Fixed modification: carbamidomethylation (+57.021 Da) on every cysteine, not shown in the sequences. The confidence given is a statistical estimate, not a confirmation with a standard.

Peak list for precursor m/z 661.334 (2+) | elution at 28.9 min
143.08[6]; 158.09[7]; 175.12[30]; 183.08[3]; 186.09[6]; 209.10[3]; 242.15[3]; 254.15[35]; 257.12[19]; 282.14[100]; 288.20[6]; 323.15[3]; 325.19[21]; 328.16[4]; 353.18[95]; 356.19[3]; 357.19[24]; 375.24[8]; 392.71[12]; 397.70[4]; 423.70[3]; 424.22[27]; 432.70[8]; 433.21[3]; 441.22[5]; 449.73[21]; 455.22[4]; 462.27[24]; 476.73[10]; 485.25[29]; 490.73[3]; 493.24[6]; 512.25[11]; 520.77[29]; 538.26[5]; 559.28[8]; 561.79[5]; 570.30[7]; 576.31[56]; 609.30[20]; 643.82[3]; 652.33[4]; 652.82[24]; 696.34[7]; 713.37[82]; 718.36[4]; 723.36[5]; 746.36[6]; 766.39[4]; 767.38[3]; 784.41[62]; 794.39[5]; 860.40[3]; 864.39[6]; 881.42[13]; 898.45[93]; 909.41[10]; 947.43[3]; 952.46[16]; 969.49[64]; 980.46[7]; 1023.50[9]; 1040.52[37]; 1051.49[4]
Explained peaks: y1 +R 175.12 | y2 +L 288.20 | y3 +S 375.24 | y4 +S 462.27 | y5 +N 576.31 | y6 +H 713.37 | y6^2 357.19 | y7 +A 784.41 | y7^2 392.71 | y8 +N 898.45 | y8^2 449.73 | y9 +A 969.49 | y9^2 485.25 | y10 +A 1040.52 | y10^2 520.77 | y11^2 +V 570.30 | b2 +[Gln->pyro-Glu]-QA 183.08 | b3 +V 282.14 | b4 +A 353.18 | b5 +A 424.22 | b6 +N 538.26 | b7 +A 609.30 | b8 +H 746.36 | b9 +N 860.40 | b10 +S 947.43 | y1-17 158.09 | y5-17 559.28 | y6-17 696.34 | y7-18 766.39 | y7-17 767.38 | y8-17 881.42 | y8-17^2 441.22 | y9-17 952.46 | y9-17^2 476.73 | y10-17 1023.50 | y10-17^2 512.25 | y11-17^2 561.79 | a3 254.15 | a4 325.19 | a8 718.36 | precursor-18^2 652.33 | precursor-17^2 652.82 | internal AA 143.08 | internal AN 186.09 | internal AH 209.10 | internal AVA 242.15 | internal AAN 257.12 | internal NAH 323.15 | internal AANA 328.16 | internal VAAN 356.19
Assignment: [Gln->pyro-Glu]-QAVAANAHNSSLR - 0.99
Chemical formula: C54H88N20O19
Cleavages seen: 11 of 12
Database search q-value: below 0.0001
Protein match: Small ribosomal subunit protein bS20 (rpsT, Q1LJ99)
Position in protein: 13-25
Protein's organism: Cupriavidus metallidurans
Residues whose order the peaks leave open: Q1-A2

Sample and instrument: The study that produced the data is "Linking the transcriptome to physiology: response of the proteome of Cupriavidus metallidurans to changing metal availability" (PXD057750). This one is from Cupriavidus metallidurans CH34. The sample: medium: Tris-buffered mineral salt medium with sodium gluconate. For digestion, trypsin was used. The mass spectrometer used was Orbitrap Exploris 480, with HCD as the fragmentation method.